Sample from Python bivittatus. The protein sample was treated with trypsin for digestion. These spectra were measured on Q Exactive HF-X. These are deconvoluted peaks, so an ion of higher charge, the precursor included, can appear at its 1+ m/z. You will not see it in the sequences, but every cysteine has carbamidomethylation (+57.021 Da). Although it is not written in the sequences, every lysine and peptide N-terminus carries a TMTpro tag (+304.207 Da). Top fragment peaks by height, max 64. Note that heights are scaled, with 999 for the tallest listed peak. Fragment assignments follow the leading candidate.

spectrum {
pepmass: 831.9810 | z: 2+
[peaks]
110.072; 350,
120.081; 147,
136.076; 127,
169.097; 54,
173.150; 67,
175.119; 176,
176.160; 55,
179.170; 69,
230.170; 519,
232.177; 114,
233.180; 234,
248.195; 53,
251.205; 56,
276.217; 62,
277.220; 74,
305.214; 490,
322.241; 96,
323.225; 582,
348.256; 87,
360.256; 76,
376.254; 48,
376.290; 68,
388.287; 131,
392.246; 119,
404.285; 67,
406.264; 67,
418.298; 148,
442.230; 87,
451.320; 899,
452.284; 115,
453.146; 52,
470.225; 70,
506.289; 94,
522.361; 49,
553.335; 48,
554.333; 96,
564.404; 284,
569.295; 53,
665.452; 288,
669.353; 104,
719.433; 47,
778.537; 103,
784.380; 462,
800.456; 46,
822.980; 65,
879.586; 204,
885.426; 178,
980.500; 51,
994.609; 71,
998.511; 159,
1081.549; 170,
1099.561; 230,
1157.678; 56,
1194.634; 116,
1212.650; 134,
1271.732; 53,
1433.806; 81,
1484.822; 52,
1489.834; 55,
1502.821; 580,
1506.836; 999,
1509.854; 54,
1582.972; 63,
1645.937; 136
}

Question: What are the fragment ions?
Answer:
| m/z | ion |
|---|---|
| 451.320 | y(1) |
| 564.404 | y(2) |
| 665.452 | y(3) |
| 778.537 | y(4) |
| 879.586 | y(5) |
| 994.609 | y(6) |
| 1157.678 | y(7) |
| 392.246 | b(1) |
| 506.289 | b(2) |
| 669.353 | b(3) |
| 784.380 | b(4) |
| 885.426 | b(5) |
| 998.511 | b(6) |
| 1099.561 | b(7) |
| 1212.650 | b(8) |
| 980.500 | b(6)-H2O |
| 1081.549 | b(7)-H2O |
| 1194.634 | b(8)-H2O |
| 822.980 | p-H2O^2 |
| 136.076 | Imm-Y |
| 305.214 | cleaved tag |

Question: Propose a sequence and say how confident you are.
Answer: SNYDTLTLK, almost certain, 99%